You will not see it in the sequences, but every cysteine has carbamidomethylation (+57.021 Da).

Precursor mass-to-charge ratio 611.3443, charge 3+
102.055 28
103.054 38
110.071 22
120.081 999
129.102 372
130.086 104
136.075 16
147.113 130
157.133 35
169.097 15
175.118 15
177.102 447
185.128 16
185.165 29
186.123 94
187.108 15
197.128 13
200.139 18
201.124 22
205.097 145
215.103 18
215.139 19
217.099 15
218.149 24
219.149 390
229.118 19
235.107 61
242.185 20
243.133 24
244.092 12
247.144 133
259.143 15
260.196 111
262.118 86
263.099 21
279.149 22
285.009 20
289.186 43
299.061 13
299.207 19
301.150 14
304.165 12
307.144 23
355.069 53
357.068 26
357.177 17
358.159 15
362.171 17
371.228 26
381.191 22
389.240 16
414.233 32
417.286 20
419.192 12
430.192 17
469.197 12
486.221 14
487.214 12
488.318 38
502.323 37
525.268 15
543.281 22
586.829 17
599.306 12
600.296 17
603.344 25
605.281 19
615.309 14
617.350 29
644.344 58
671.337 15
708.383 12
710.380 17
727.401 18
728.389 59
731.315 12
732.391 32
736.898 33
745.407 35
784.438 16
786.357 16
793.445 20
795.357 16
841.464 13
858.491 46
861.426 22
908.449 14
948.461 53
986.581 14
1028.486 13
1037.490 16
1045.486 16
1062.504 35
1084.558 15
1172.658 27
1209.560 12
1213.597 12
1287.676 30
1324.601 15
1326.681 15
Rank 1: FVIGKN[Deamidated]GEKLQDLELK
Estimated probability: 0.99
Modifications: deamidation on N6
Elemental formula: C83H138N20O26
Monoisotopic mass: 1831.0091 Da
Explained intensity: 62%
Cleavages seen: 13 of 15
Stretches of unproven order: F1-V2, G7-E8
Matched peaks:
102.055,imm. E
120.081,imm. F
129.102,y1-H2O
130.086,y1-NH3
147.113,y1
186.123,internal-GK
201.124,internal-DL-CO
215.139,internal-LE-CO
219.149,a2
229.118,internal-DL
242.185,y2-H2O
243.133,internal-LE
244.092,internal-QD
247.144,b2
260.196,y2
299.207,internal-IGK
301.150,internal-GKN[Deamidated]
357.177,internal-LQD
358.159,internal-DLE
371.228,y3-H2O
389.240,y3
414.233,internal-IGKN[Deamidated]
430.192,internal-KN[Deamidated]GE
486.221,internal-QDLE
502.323,y4
586.829,y10++
617.350,y5
644.344,y11++
708.383,y12++
727.401,y6-H2O
728.389,y6-NH3
736.898,y13++
745.407,y6
784.438,y14-H2O++
793.445,y14++
841.464,y7-NH3
858.491,y7
986.581,y8
1172.658,y10
1287.676,y11

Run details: Sample from Homo sapiens. Sample details: material: primary fibroblasts; treatment: untreated control; extract: nuclear protein fraction; method: LC-MS/MS Q Exactive, data-dependent, label-free. Digestion protease: trypsin. The peptide ions were fragmented by HCD.